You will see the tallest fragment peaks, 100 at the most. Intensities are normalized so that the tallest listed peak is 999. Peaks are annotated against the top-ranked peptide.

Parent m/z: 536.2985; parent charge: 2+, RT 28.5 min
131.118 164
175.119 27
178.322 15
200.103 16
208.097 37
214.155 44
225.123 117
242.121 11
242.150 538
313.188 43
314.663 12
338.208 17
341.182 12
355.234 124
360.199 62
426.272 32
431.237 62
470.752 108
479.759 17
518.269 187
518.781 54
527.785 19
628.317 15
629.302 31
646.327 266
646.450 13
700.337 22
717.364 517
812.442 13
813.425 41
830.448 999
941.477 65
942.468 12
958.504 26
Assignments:
175.119	y1 +R
360.199	y3 +GQ
431.237	y4 +A
518.269	y5 +S
646.327	y6 +Q
717.364	y7 +A
830.448	y8 +L
958.504	y9 +Q
479.759	y9^2+
242.150	b2 +LQ
355.234	b3 +L
426.272	b4 +A
628.317	y6-H2O
629.302	y6-NH3
314.663	y6-H2O^2+
700.337	y7-NH3
812.442	y8-H2O
813.425	y8-NH3
941.477	y9-NH3
470.752	y9-H2O^2+
225.123	b2-NH3
338.208	b3-NH3
214.155	a2
527.785	prec-NH3^2+
200.103	AQ internal
313.188	QLA internal
Top candidate: LQLAQSAGQR
Estimated confidence: high
PTMs: none; Chemical formula: C44H78N16O15; Calculated mass: 1070.5833 Da; Error: -0.8 ppm; Cleavages seen: 8 of 9; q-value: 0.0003; Residues whose order the peaks leave open: G8-Q9

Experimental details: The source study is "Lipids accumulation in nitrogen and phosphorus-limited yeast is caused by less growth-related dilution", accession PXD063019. Species in the dataset: Yarrowia lipolytica and Rhodotorula toruloides. Sample details: strain: IFO0880; material: cells; method: label-free data-dependent acquisition, Orbitrap Fusion Lumos. Digestion was done with trypsin. Fragmentation technique: HCD.